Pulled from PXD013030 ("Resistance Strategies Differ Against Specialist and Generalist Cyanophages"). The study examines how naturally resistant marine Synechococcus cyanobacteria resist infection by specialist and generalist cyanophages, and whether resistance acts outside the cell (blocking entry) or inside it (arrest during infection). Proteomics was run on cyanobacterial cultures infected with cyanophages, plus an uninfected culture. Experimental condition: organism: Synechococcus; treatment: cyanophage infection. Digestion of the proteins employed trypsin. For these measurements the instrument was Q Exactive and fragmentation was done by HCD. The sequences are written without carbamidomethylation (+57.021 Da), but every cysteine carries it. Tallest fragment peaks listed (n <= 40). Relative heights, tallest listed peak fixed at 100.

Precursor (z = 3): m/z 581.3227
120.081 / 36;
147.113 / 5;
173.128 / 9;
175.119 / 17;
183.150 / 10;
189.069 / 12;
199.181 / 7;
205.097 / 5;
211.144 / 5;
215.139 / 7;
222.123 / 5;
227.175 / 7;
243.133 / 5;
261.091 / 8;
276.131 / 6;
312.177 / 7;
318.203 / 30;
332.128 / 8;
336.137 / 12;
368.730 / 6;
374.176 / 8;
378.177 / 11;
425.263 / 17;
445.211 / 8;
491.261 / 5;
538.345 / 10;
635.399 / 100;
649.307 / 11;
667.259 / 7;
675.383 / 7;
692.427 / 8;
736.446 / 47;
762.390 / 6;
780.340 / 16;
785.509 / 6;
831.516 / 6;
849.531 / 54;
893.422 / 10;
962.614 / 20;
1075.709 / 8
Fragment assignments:
* 175.119 = y1
* 312.177 = y2
* 425.263 = y3
* 538.345 = y4
* 635.399 = y5
* 318.203 = y5++
* 736.446 = y6
* 368.730 = y6++
* 849.531 = y7
* 962.614 = y8
* 1075.709 = y9
* 189.069 = b2
* 336.137 = b3
* 667.259 = b6
* 780.340 = b7
* 893.422 = b8
* 831.516 = y7-H2O
* 183.150 = int(PI-CO)
* 199.181 = int(LI-CO)
* 205.097 = int(GF)
* 211.144 = int(PI)
* 215.139 = int(LT)
* 227.175 = int(LI)
* 243.133 = int(EL)
* 261.091 = int(ME)
* 332.128 = int(AME)
* 374.176 = int(MEL)
* 445.211 = int(AMEL)
* 120.081 = immonium F
Peptide call: MGFAMELILTPIIHR [confident]
Mods: none
Chemical formula: C80H132N20O19S2
Monoisotopic mass: 1740.9419 Da
Mass error: +2.5 ppm
Intensity explained: 86%
Bonds covered: 11 of 14
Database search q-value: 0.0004
Observed mass: 1740.946 Da